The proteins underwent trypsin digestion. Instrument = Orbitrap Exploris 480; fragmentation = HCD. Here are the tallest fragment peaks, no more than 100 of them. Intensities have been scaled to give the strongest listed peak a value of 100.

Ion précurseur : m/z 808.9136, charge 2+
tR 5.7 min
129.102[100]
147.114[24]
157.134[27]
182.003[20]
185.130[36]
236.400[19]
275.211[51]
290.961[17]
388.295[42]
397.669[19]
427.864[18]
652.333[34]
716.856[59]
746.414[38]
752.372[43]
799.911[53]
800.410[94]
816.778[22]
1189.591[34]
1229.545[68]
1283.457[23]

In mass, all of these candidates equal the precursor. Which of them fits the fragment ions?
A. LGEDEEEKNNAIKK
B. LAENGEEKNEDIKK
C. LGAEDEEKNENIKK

B - LAENGEEKNEDIKK.

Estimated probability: 0.99
Fragment ions:
- 129.10: y1-H2O
- 800.41: parent-NH3^2+
- 1229.55: b11
- 716.86: y12^2+
- 799.91: parent-H2O^2+
- 275.21: y2
- 752.37: y13^2+
- 388.30: y3
- 746.41: y6
- 185.13: b2
- 652.33: y11^2+
- 157.13: a2
- 147.11: y1